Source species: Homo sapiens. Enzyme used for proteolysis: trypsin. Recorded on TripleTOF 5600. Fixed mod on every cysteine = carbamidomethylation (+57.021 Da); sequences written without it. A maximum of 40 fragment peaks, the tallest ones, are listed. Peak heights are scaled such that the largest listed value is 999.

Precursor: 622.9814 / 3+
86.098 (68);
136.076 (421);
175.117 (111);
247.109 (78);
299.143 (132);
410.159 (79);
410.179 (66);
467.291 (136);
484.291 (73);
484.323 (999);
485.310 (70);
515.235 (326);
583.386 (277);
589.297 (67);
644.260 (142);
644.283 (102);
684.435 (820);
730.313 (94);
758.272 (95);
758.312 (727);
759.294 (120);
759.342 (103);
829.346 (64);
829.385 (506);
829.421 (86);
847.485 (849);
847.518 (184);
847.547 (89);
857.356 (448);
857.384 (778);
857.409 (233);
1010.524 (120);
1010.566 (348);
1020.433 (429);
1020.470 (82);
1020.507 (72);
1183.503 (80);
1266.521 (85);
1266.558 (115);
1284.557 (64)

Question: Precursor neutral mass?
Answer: 1865.922 Da, found by subtracting 1.00728 from the m/z and multiplying the difference by 3.

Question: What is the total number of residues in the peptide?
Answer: Number of residues: 15.

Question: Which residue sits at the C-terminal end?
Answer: Arginine (R)

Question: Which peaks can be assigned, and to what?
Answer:
86.098  immonium L/I
136.076  immonium Y
175.117  y1
467.291  y4-NH3
484.323  y4
515.235  b4
583.386  y5
644.283  b5
684.435  y6
758.312  b6
829.385  a7
847.518  y7
857.384  b7
1010.566  y8
1020.470  b8
1183.503  b9
1266.558  b10-H2O
1284.557  b10

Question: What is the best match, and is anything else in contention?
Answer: RGWDENVYYTVPLVR
Certainty: 0.99